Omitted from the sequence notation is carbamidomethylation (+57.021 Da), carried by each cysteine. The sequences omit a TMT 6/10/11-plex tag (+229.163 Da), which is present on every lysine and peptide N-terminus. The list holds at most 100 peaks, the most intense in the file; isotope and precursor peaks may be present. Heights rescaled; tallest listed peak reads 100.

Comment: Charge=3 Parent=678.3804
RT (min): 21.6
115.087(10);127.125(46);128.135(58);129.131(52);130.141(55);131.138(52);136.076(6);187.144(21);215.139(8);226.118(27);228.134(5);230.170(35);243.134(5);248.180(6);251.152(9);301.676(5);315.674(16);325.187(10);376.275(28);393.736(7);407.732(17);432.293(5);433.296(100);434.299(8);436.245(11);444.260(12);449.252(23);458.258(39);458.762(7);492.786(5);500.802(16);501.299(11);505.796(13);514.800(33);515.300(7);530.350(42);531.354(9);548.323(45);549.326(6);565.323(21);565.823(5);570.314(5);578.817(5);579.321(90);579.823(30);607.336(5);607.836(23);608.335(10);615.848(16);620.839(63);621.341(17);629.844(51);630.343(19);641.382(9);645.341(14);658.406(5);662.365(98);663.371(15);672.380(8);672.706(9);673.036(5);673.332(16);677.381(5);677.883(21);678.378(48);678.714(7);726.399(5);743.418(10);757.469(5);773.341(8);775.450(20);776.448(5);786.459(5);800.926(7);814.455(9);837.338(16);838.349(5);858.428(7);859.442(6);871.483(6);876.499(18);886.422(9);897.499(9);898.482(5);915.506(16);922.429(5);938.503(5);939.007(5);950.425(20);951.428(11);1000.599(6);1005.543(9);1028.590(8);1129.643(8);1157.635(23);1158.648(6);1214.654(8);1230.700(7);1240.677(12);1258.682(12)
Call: RDEIATLETINN(+0.98)GK
Probability correct: 99%
Modifications: deamidation on N12; Formula: C81[13C]8H151N21[15N]2O30; Explained intensity: 75%; From protein: Aldehyde dehydrogenase 9 family member A1 (ALDH9A1, A0A8V0Y9P9); Residues: 173-186; Protein's organism: Gallus gallus; Observed mass: 2032.119 Da
Labelled peaks: y1 at 376.275; y2 at 433.296; y3 at 548.323; y4 at 662.365; y5 at 775.450; y6 at 876.499; y7 at 1005.543; b2++ at 251.152; b3++ at 315.674; b4 at 743.418; b5 at 814.455; b5++ at 407.732; b6 at 915.506; b6++ at 458.258; b7 at 1028.590; b7++ at 514.800; b8 at 1157.635; b8++ at 579.321; b9 at 1258.682; b9++ at 629.844; b12++ at 800.926; y4-NH3 at 645.341; b4-NH3 at 726.399; b6-H2O at 897.499; b6-NH3 at 898.482; b6-H2O++ at 449.252; b7-H2O++ at 505.796; b8-H2O++ at 570.314; b9-H2O at 1240.677; b9-H2O++ at 620.839; a7 at 1000.599; a8 at 1129.643; precursor-H2O+++ at 672.380; precursor-NH3+++ at 672.706; precursor+++ at 678.378; internal TL-CO at 187.144; internal TL at 215.139; internal IN at 228.134; internal EI at 243.134; intact tag at 230.170; reporter at 127.125; reporter at 128.135; reporter at 129.131; reporter at 130.141; reporter at 131.138; y2 M+1 at 434.299; b6++ M+1 at 458.762; b7++ M+1 at 515.300; y3 M+1 at 549.326; b8++ M+1 at 579.823; b9-H2O++ M+1 at 621.341; b9++ M+1 at 630.343; y4 M+1 at 663.371; precursor-NH3+++ M+1 at 673.036; precursor+++ M+1 at 678.714; y5 M+1 at 776.448; b8 M+1 at 1158.648

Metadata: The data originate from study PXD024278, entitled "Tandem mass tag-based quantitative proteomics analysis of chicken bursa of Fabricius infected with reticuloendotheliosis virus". organism=Gallus gallus. Recorded for this sample: strain: specific-pathogen-free chicken; material: bursa of Fabricius; fraction: 5. Enzyme: trypsin. Note that the data were acquired on Q Exactive Plus with HCD fragmentation.